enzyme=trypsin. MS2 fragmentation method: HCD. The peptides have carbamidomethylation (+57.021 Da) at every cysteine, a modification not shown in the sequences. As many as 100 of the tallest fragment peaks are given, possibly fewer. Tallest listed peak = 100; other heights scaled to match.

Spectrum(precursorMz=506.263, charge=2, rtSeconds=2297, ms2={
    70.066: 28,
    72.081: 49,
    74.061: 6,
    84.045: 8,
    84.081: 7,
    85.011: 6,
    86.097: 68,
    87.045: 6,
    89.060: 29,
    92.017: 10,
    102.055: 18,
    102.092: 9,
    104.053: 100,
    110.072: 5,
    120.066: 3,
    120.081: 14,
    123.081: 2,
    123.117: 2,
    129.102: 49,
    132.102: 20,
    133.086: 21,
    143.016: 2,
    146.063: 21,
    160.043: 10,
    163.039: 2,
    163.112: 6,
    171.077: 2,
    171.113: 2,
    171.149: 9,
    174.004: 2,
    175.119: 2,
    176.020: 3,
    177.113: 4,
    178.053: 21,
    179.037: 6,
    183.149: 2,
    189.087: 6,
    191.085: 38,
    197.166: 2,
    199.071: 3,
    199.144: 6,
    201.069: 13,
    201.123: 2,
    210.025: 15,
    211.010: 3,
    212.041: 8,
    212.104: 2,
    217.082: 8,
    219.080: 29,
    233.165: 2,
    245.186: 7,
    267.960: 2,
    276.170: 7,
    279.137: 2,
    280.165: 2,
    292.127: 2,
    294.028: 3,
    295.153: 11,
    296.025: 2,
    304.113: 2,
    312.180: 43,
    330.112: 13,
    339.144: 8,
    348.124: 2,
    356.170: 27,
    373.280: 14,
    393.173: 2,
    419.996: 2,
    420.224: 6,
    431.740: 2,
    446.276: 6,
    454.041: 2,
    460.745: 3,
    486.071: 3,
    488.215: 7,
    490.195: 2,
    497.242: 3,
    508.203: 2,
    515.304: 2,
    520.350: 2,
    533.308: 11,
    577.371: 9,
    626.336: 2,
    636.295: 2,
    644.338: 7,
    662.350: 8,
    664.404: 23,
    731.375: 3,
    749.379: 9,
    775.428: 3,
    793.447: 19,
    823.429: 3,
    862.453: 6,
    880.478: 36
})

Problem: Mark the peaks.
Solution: imm M (104.053), imm L/I (86.097), a2 (191.085), y8 (880.478), b2 (219.080), y6 (664.404), y1 (132.102), y7 (793.447), imm E (102.055), y3 (373.280), imm F (120.081), b3-H2O (330.112), b2-H2O (201.069), y5 (577.371), internal SE (217.082), imm E-H2O (84.045), imm K-NH3 (84.081), y2 (245.186), internal FK (276.170), internal SGFK (420.224), internal GFKL (446.276), internal SE-CO (189.087), y7-H2O (775.428), internal SE-H2O (199.071), y4 (520.350), b3 (348.124), y8-H2O^2+ (431.740), internal SGF (292.127), internal SES (304.113)

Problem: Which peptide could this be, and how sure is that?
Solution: MSESGFKLL
Probability correct: 99%

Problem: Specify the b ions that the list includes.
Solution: b2 and b3.